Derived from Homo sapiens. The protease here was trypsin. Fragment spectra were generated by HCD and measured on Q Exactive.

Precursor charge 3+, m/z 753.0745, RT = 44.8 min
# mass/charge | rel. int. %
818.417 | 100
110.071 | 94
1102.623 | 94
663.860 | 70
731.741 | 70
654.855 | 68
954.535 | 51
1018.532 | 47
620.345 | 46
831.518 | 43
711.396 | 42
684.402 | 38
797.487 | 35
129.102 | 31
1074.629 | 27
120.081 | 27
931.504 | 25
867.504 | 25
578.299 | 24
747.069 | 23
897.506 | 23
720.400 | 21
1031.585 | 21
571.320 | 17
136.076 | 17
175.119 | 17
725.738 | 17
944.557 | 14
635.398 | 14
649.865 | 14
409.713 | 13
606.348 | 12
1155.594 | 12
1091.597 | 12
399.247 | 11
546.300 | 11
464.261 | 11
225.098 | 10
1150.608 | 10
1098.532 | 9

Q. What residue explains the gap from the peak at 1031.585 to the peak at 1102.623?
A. For a gap of 71.038, the match is alanine (A), with residue mass 71.037.

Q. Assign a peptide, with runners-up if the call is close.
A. RSEVVILFSAHSLPM[Oxidation]SVVNR (very high, 99%)

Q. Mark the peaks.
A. imm H (110.071), imm F (120.081), y1 (175.119), int HS (225.098), b7²⁺ (399.247), y7²⁺ (409.713), y10-CH4SO²⁺ (546.300), b5 (571.320), y10²⁺ (578.299), b11²⁺ (620.345), b12-H2O²⁺ (654.855), b12²⁺ (663.860), b6 (684.402), b13-H2O²⁺ (711.396), b13²⁺ (720.400), precursor-CH4SO³⁺ (731.741), precursor-H2O³⁺ (747.069), b7 (797.487), y7 (818.417), y8-CH4SO (867.504), y8 (931.504), b8 (944.557), y9-CH4SO (954.535), y9 (1018.532), b9 (1031.585), a10 (1074.629), y10-CH4SO (1091.597), b10 (1102.623), y10 (1155.594)

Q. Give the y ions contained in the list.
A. y1, y7, y8, y9 and y10.